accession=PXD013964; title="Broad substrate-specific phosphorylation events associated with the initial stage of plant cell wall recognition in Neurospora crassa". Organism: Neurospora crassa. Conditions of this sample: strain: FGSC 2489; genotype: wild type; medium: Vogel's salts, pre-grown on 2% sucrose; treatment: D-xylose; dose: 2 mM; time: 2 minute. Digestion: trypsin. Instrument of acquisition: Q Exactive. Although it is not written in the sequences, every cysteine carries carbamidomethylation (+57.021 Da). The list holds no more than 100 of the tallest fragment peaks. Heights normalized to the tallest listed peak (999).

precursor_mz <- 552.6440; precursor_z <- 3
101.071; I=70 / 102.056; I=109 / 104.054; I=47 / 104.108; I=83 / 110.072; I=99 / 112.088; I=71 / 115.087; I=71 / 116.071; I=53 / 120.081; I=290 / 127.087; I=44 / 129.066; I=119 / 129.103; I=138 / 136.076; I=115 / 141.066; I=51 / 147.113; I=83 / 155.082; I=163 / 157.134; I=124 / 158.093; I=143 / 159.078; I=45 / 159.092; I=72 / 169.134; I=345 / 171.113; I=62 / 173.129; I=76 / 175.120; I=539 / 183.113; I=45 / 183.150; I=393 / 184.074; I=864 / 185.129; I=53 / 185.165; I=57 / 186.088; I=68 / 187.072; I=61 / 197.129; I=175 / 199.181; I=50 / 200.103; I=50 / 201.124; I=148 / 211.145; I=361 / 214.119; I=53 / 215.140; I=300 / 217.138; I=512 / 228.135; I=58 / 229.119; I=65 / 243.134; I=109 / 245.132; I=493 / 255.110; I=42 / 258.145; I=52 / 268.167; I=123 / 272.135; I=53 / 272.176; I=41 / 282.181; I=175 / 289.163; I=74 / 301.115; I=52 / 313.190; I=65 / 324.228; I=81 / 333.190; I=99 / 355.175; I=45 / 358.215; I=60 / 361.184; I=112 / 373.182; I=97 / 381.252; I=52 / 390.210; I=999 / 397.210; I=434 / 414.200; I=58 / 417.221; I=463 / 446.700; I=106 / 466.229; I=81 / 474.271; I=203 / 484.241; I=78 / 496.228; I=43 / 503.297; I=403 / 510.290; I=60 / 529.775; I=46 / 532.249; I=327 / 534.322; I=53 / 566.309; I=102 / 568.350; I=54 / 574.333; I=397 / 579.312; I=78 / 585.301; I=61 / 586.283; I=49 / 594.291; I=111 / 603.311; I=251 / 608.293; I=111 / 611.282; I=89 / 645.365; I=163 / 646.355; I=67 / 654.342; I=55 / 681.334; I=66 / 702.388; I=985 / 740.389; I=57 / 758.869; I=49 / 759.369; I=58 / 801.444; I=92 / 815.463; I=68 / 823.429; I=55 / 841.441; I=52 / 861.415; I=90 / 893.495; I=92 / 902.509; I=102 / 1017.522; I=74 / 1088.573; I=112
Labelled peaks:
ion	m/z
y1 +R	175.120
y3 +AS	333.190
y4 +G	390.210
y5 +I	503.297
y6 +A	574.333
y7 +A	645.365
y8 +G	702.388
y9 +L	815.463
y10 +S	902.509
y11 +D	1017.522
y12 +A	1088.573
b2 +IM	245.132
b3 +L	358.215
b5 +PL	568.350
b8 +ADS	841.441
y1-NH3	158.093
y4-NH3	373.182
b8-H2O	823.429
a2	217.138
int. GAA	200.103
int. SLG	258.145
int. PLA	282.181
int. LGAA	313.190
int. LPL	324.228
int. PLAD	397.210
int. PLADS	484.241
immonium M	104.054
immonium R-NH3	112.088
Peptide: IMLPLADSLGAAIGASR, 0.99
Chemical formula: C72H126N20O22S
Calculated mass: 1654.9076 Da
Share of listed intensity explained: 43%
Cleavages seen: 13 of 16
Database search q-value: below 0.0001
Protein's organism: Neurospora crassa
Measured neutral mass: 1654.910 Da